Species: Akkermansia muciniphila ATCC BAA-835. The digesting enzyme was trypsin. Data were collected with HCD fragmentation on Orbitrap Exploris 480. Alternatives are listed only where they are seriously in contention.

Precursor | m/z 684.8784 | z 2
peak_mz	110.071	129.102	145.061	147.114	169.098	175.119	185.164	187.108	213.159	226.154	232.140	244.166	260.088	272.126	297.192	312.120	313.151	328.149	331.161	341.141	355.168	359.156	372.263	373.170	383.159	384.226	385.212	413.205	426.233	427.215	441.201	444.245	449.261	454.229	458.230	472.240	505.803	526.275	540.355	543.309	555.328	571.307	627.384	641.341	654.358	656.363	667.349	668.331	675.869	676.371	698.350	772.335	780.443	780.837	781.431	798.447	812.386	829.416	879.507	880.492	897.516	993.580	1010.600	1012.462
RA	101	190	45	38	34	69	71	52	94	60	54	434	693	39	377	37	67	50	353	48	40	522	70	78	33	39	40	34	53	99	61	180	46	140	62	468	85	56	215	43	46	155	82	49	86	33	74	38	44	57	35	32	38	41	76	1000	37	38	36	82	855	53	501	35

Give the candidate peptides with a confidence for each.
1) SGDVLVNGSPAKPK: firm

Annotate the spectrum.
mz,ion
129.102,y1-18
145.061,b2
147.114,y1
169.098,internal-PA
185.164,internal-VL-28
213.159,internal-VL
226.154,y2-18
244.166,y2
260.088,b3
272.126,internal-GDV
297.192,internal-PAK
313.151,internal-GSPA
331.161,a4
359.156,b4
372.263,y3
384.226,internal-LVNG
444.245,a5
449.261,y9^2
454.229,b5-18
472.240,b5
505.803,y10^2
540.355,y5
571.307,b6
627.384,y6
668.331,b7-17
675.869,prec-18^2
676.371,prec-17^2
780.443,y8-18
798.447,y8
812.386,b9-17
879.507,y9-18
880.492,y9-17
897.516,y9
993.580,y10-17
1010.600,y10

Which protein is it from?
Pseudouridine synthase (Amuc_0008, B2UL66), residues 36 to 49.

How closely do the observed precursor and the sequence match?
The m/z should be 684.8777 in theory, so the error is +1.0 ppm.